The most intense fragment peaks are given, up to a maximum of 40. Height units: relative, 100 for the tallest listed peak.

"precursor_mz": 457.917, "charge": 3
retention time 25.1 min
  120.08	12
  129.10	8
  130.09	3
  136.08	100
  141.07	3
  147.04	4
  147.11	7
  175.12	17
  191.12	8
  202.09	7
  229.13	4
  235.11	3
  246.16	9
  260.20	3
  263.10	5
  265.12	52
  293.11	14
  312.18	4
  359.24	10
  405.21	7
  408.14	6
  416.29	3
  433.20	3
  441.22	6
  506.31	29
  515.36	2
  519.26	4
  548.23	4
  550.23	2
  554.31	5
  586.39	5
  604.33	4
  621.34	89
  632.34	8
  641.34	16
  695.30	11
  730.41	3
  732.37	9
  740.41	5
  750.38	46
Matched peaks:
120.08 → imm(F)
175.12 → y1
312.18 → y2
441.22 → y3
519.26 → b5
554.31 → y4
632.34 → b6
641.34 → y5
740.41 → y6
Top hit: KFDAGIVSLEHR
Match confidence: 0.90
Modified residues: none | Molecular formula: C61H98N18O18 | Intensity explained: 14% | Bonds covered: 7 of 11 | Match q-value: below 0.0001 | Order not fixed by the main ion series: K1-G5
Further peaks fit a co-eluting peptide: YEDFIAR (2+, m/z 457.22): y2 246.16, b2 293.11, y3 359.24, b3 408.14, y4 506.31, y5 621.34, y6 750.38

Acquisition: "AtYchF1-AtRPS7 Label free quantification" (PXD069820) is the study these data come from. The sample under study is from Arabidopsis thaliana. Total protein from 11-day-old whole seedlings, chloroform-methanol precipitation, urea lysis, DTT/iodoacetamide, overnight tryptic digestion, C18 desalting; label-free LC-MS/MS on an Orbitrap Fusion Lumos. Sample conditions: material: whole seedlings; time: 11 days old. Digestion of the proteins employed trypsin. Spectra were acquired by HCD fragmentation; the instrument was Orbitrap Fusion Lumos.